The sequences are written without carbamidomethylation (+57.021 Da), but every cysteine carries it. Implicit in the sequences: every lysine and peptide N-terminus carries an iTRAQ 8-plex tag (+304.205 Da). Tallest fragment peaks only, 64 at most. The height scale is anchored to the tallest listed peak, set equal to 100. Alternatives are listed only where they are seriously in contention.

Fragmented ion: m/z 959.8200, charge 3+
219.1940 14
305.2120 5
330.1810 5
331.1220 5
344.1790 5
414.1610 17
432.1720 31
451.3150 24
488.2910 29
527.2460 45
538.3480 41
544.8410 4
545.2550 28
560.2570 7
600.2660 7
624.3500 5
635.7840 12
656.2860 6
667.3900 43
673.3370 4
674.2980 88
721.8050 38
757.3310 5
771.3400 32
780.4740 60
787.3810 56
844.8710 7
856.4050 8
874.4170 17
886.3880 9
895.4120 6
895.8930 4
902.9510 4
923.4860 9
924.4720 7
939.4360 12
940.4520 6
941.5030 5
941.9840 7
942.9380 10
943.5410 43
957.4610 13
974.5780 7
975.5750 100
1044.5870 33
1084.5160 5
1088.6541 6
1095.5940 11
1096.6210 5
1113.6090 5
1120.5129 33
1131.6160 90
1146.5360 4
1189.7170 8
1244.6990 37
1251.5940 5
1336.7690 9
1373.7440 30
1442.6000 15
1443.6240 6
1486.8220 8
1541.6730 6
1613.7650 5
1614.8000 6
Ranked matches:
1. EQ[Deamidated]M[Oxidation]TLCDAGDVFTIPANLEK, 0.80
Precursor neutral mass: 2876.438 Da
Interpreted peaks:
mz,ion
305.21,tag ion
451.32,y1
488.29,y6(2+)
544.84,y7(2+)
924.47,b5
975.58,y6
1084.52,b6
1088.65,y7
1189.72,y8
1336.77,y9
1442.60,b10
1541.67,b11

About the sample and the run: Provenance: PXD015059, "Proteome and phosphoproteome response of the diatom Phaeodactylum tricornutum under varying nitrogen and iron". Biological source: Phaeodactylum tricornutum. Sample conditions: material: cells. Enzymatic digestion was performed using trypsin. What were the spectra measured on? LTQ Orbitrap Velos.